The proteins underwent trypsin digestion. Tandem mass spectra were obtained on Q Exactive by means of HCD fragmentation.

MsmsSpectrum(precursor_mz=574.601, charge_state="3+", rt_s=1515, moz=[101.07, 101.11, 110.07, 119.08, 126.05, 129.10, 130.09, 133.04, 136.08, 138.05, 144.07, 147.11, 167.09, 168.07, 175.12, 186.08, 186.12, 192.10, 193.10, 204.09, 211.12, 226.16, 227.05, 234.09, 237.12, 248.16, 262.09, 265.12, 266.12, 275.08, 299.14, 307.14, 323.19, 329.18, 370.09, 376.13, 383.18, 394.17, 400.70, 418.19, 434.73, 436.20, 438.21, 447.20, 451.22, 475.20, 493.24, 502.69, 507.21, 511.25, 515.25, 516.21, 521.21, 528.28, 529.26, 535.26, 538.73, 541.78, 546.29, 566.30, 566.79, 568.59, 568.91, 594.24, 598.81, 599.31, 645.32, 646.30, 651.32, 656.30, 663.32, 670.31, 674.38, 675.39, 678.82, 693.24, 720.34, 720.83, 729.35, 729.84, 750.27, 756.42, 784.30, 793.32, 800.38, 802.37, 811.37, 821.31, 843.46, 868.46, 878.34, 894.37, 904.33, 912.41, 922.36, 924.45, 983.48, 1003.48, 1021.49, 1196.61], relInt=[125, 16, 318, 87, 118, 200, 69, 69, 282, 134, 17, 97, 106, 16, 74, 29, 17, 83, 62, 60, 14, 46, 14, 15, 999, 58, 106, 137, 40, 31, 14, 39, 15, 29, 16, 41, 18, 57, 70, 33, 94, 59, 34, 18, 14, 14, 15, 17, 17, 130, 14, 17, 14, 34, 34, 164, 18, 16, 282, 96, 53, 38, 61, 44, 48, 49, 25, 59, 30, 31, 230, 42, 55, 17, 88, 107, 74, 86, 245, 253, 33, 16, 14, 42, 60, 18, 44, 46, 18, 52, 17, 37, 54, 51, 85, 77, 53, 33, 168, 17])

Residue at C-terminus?
That is lysine (K).

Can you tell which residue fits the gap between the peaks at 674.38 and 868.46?
The difference is 194.08, which corresponds to histidine (H) with carbamidomethylation, residue mass 194.08.

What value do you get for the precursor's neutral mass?
1720.781 Da [(m/z − 1.00728) × 3].

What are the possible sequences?
1. TYTC[Carbamidomethyl]NVDH[Carbamidomethyl]KPSNTK, probable, 90%

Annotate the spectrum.
147.11 → y1
248.16 → y2
546.29 → y5
674.38 → y6
868.46 → y7
434.73 → y7^2+
983.48 → y8
541.78 → y9^2+
1196.61 → y10
598.81 → y10^2+
678.82 → y11^2+
729.35 → y12^2+
265.12 → b2
129.10 → y1-H2O
130.09 → y1-NH3
528.28 → y5-H2O
529.26 → y5-NH3
329.18 → y6-NH3^2+
670.31 → y11-NH3^2+
720.34 → y12-H2O^2+
720.83 → y12-NH3^2+
802.37 → y13-NH3^2+
237.12 → a2
568.59 → p-H2O^3+
226.16 → internal-KP
234.09 → internal-TC[Carbamidomethyl]-CO
262.09 → internal-TC[Carbamidomethyl]
275.08 → internal-C[Carbamidomethyl]N
299.14 → internal-PSN
376.13 → internal-TC[Carbamidomethyl]N
438.21 → internal-DH[Carbamidomethyl]K
535.26 → internal-DH[Carbamidomethyl]KP
101.11 → K immonium
110.07 → H immonium
133.04 → C(cam) immonium
136.08 → Y immonium
599.31 → y10^2+ iso1
729.84 → y12^2+ iso1

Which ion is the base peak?
It is a2 at m/z 237.12: the first 2 residues (TY), charge 1+, minus CO.

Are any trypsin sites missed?
The peptide contains none.

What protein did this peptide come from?
Immunoglobulin heavy constant gamma 2 (IGHG2, P01859, Homo sapiens), residues 80 to 93 (shared; other genes: 1).

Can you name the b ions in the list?
b2.